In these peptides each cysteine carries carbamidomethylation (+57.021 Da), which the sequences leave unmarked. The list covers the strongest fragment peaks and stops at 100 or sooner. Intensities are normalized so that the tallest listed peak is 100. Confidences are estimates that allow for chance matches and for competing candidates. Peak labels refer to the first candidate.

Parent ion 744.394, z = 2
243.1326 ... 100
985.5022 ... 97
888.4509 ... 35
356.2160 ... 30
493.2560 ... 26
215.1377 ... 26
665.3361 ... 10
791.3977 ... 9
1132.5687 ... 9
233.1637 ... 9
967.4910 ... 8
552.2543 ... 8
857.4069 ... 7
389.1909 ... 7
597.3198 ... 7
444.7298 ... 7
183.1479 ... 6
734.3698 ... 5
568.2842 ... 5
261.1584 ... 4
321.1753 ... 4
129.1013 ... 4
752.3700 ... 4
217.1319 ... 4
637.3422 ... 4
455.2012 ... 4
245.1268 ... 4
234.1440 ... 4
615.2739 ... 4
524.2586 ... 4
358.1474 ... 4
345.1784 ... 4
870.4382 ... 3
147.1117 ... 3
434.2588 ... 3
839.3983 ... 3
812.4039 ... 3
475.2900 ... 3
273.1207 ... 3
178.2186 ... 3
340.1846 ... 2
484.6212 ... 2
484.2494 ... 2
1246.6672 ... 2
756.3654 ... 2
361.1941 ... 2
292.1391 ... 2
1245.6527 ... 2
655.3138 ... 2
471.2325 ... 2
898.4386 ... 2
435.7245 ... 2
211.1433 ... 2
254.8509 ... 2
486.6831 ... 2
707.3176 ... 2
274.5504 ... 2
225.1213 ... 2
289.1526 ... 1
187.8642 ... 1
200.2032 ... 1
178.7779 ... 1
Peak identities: [(147.11, "y1 +K"), (234.14, "y2 +S"), (321.18, "y3 +S"), (434.26, "y4 +L"), (597.32, "y5 +Y"), (734.37, "y6 +H"), (791.40, "y7 +G"), (888.45, "y8 +P"), (444.73, "y8²⁺"), (985.50, "y9 +P"), (493.26, "y9²⁺"), (1132.57, "y10 +F"), (1245.65, "y11 +L"), (243.13, "b2 +IE"), (356.22, "b3 +L"), (129.10, "y1-H2O"), (870.44, "y8-H2O"), (435.72, "y8-H2O²⁺"), (967.49, "y9-H2O"), (484.25, "y9-H2O²⁺"), (225.12, "b2-H2O"), (215.14, "a2"), (217.13, "int(FP-CO)"), (233.16, "int(LF-CO)"), (245.13, "int(FP)"), (261.16, "int(LF)"), (292.14, "int(PGH)"), (358.15, "int(GHY)"), (389.19, "int(PPGH)"), (455.20, "int(PGHY)"), (471.23, "int(GHYL)"), (552.25, "int(PPGHY)"), (568.28, "int(PGHYL)"), (655.31, "int(PGHYLS)"), (665.34, "int(PPGHYL)")]
Call: IELFPPGHYLSSK
Probability: 0.99
Calculated monoisotopic mass: 1486.7820 Da
Cleavages seen: 11 of 12
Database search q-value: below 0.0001
Protein match: asparagine synthase (glutamine-hydrolyzing) (Fjoh_2251, A5FHN9)
Protein positions: 172-184
Species: Flavobacterium johnsoniae
Order taken from the database: I1-E2

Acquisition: The analysed material came from Flavobacterium johnsoniae UW101. Conditions of this sample: strain: UW101; material: soluble fraction; extract: SDS-PAGE gel bands, trypsin digest. The proteins were cleaved with trypsin. Acquisition instrument: Orbitrap Fusion Lumos.